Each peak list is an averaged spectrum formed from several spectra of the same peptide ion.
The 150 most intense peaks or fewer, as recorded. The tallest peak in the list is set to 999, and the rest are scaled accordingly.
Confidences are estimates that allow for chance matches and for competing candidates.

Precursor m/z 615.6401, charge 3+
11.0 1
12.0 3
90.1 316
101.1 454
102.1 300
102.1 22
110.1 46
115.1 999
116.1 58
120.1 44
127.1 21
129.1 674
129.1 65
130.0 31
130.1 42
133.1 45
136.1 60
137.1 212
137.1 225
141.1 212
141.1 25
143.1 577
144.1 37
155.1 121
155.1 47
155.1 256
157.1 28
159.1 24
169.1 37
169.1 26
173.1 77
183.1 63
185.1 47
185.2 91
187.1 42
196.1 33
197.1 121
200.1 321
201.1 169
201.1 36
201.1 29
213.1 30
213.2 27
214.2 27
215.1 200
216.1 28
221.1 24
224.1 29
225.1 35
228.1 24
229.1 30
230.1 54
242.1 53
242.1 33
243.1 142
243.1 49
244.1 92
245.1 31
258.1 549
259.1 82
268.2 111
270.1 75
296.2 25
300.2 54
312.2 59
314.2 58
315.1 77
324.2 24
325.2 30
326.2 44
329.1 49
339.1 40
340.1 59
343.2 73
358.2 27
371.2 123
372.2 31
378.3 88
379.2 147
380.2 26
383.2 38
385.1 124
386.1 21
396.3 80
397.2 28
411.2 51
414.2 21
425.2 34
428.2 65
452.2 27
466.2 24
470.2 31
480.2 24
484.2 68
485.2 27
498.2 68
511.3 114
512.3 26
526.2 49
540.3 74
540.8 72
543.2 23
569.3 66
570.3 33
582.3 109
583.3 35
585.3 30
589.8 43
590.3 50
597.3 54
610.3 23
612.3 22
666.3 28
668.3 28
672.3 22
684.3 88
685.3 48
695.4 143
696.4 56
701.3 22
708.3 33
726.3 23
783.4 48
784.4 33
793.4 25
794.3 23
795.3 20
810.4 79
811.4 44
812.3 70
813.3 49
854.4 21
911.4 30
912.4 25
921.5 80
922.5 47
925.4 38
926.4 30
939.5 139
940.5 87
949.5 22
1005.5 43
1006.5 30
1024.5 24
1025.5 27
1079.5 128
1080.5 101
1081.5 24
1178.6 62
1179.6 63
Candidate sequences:
#1 AAGAE(cam)LVGM(cam)EDLADQIK | very low, 25%
#2 AAGAELVGM(cam)E(cam)DLADQIK | very low, 5%
#3 AAGAE(cam)LVGME(cam)DLADQIK | very low, 5%
Ion assignments for the first candidate:
143.1  b2
200.1  b3
726.3  b8
129.1  y1-18
371.2  y3-17
115.1  a2
243.1  y2-17 or a4
372.2  y3-17 isotope

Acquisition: The sample was prepared from Escherichia coli. Which fragmentation method? HCD. Fragment m/z values are accurate only to about 0.5.